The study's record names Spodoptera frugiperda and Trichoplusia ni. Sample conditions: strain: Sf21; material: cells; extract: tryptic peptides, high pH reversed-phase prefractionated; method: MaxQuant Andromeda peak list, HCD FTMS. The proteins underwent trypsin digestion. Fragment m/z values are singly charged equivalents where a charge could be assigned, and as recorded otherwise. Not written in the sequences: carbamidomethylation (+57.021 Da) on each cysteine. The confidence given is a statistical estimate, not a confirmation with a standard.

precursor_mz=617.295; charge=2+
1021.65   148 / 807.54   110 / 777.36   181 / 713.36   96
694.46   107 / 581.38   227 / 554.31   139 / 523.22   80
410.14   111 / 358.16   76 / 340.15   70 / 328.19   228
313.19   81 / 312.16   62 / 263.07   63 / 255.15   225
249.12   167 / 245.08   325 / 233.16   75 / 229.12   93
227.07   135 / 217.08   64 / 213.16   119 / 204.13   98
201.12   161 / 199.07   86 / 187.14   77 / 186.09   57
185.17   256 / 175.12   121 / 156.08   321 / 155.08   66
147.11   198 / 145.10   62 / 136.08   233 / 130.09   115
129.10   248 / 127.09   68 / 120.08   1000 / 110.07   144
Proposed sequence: EDLVDM[Oxidation]FIVH (confidence 0.99)
PTMs: oxidation on M6
Molecular formula: C55H84N12O18S
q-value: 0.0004
Order not fixed by the main ion series: E1-D2, D5-I8
Annotation: 110.07 -> immonium H; 120.08 -> immonium F; 156.08 -> y1; 185.17 -> internal LV-CO; 201.12 -> internal DL-CO; 213.16 -> internal LV; 217.08 -> a2; 227.07 -> b2-H2O; 229.12 -> internal DL; 245.08 -> b2; 255.15 -> y2; 263.07 -> internal DM[Oxidation]; 328.19 -> internal DLV; 340.15 -> b3-H2O; 358.16 -> b3; 410.14 -> internal DM[Oxidation]F; 523.22 -> internal DM[Oxidation]FI; 713.36 -> y6-CH4SO; 777.36 -> y6